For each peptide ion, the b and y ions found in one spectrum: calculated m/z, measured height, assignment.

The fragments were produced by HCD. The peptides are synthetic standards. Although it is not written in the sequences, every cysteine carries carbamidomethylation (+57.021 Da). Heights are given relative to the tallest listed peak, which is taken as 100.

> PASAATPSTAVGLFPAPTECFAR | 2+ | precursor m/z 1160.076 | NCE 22
<peaks>
175.119 | 12 = y1+
327.166 | 12 = b4+
398.203 | 20 = b5+
499.251 | 78 = b6+
855.421 | 17 = b10+
880.398 | 31 = y7+
954.489 | 42 = b11+
1048.488 | 100 = y9+
1124.595 | 45 = b13+
1195.556 | 45 = y10+
1271.663 | 47 = b14+
1365.662 | 44 = y12+
1439.753 | 14 = b16+
1464.730 | 13 = y13+
1535.767 | 10 = y14+
1820.900 | 33 = y17+
</peaks>

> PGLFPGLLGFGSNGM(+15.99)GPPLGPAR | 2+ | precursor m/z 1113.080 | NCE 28
<peaks>
155.081 | 7 = b2+
175.119 | 8 = y1+
268.166 | 34 = b3+
400.230 | 10 = y4+
415.234 | 28 = b4+
512.287 | 4 = b5+
569.308 | 6 = b6+
682.392 | 14 = b7+
707.420 | 7 = y7+
764.441 | 6 = y8+
795.476 | 19 = b8+
905.967 | 100 = y19++
968.498 | 6 = y10+
979.501 | 22 = y20++
999.566 | 7 = b10+
1169.573 | 5 = y12+
1226.595 | 13 = y13+
1373.663 | 8 = y14+
1430.685 | 27 = y15+
1543.769 | 15 = y16+
1810.927 | 22 = y19+
</peaks>

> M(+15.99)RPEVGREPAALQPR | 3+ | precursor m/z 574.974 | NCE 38
<peaks>
175.119 | 20 = y1+
257.161 | 5 = y4++
272.172 | 10 = y2+
304.144 | 3 = b2+
376.724 | 8 = y7++
400.230 | 4 = y3+
421.719 | 5 = b7++
486.240 | 6 = b8++
513.314 | 6 = y4+
530.239 | 3 = b4+
547.807 | 5 = y10++
570.285 | 4 = b10++
584.352 | 16 = y5+
597.341 | 29 = y11++
605.803 | 7 = b11++
655.389 | 11 = y6+
661.862 | 10 = y12++
662.346 | 10 = b12++
710.389 | 100 = y13++
726.375 | 5 = b13++
752.441 | 51 = y7+
881.484 | 9 = y8+
</peaks>

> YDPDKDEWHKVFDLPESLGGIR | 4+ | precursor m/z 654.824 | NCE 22
<peaks>
175.119 | 1 = y1+
258.169 | 8 = y5++
279.098 | 20 = b2+
288.203 | 1 = y2+
301.685 | 12 = y6++
345.224 | 12 = y3+
402.246 | 100 = y4+
414.732 | 91 = y8++
471.274 | 3 = y9++
515.330 | 21 = y5+
559.251 | 2 = b13+++
585.318 | 6 = y15+++
596.946 | 19 = b14+++
602.362 | 44 = y6+
628.332 | 2 = y16+++
629.297 | 26 = b15+++
672.311 | 44 = b16+++
701.322 | 35 = b17+++
709.372 | 1 = y18+++
731.405 | 17 = y7+
739.016 | 20 = b18+++
758.023 | 6 = b19+++
780.066 | 19 = y20+++
828.457 | 16 = y8+
838.373 | 4 = b13++
894.915 | 56 = b14++
1007.963 | 9 = b16++
1051.479 | 9 = b17++
</peaks>

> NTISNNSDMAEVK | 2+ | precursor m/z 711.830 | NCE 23
<peaks>
147.113 | 10 = y1+
216.098 | 38 = b2+
246.181 | 5 = y2+
329.182 | 19 = b3+
416.214 | 7 = b4+
604.285 | 30 = y11++
779.360 | 6 = y7+
893.403 | 8 = y8+
1007.446 | 10 = y9+
1094.478 | 100 = y10+
1207.562 | 27 = y11+
</peaks>